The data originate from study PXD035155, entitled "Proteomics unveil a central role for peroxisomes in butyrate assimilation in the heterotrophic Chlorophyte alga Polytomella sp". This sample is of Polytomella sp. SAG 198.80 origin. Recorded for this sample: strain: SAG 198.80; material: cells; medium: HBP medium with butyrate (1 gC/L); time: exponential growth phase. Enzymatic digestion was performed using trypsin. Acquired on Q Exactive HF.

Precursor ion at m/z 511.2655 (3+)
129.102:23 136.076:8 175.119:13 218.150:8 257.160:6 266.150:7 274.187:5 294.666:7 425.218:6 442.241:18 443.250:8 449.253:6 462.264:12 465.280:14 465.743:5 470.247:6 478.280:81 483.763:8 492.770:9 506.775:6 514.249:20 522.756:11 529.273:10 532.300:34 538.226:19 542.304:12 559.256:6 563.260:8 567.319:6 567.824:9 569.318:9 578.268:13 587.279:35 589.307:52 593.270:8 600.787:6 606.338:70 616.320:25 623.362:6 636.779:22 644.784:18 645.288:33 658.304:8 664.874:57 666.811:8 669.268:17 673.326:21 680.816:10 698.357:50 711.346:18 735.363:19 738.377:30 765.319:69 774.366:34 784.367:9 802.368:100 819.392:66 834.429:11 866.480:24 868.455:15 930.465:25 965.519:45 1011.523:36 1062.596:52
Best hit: RAGANVEVASVESSR - 90%
Modifications: none | Formula: C61H106N22O24 | Precursor mass error: -0.2 ppm | Bonds covered: 6 of 14 | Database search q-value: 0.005 | Neutral mass: 1530.775 Da
Ions assigned:
- y(1), 175.119
- b(5), 470.247
- b(6), 569.318
- b(7), 698.357
- y(7), 735.363
- y(8), 834.429
- b(9), 868.455